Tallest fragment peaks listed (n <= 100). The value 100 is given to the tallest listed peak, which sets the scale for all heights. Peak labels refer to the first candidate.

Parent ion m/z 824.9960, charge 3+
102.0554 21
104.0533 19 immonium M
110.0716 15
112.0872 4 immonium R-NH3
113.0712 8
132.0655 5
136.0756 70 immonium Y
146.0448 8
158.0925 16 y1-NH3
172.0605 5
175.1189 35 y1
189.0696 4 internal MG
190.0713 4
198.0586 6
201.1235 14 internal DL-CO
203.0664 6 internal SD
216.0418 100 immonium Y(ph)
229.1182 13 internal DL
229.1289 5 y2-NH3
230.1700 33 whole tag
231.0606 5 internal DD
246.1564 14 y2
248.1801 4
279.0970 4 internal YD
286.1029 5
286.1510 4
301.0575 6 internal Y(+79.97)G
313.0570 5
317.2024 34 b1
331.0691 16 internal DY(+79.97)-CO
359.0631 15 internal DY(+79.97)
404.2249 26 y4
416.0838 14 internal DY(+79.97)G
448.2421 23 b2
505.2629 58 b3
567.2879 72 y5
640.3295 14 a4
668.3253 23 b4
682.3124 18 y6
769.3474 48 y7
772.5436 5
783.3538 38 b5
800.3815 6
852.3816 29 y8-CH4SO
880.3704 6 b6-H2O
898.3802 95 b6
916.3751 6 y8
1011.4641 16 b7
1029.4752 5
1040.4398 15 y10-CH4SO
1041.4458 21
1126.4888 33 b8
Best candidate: (+229.16)-SMGYDDLDY(+79.97)GMM(+15.99)SDYGTAR (prob. 80%); (+229.16)-SMGYDDLDY(+79.97)GM(+15.99)MSDYGTAR (prob. 15%)
The site of the modification is ambiguous.
Protein's organism: Homo sapiens; Observed mass: 2471.966 Da

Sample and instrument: The sample was sourced from Homo sapiens. Conditions of this sample: material: epithelial cells; health: HER2-positive breast cancer; extract: phosphotyrosine immunoprecipitation and IMAC phosphopeptide enrichment. Proteins were proteolysed with trypsin. Instrument used: Q Exactive. Fragmentation used: HCD.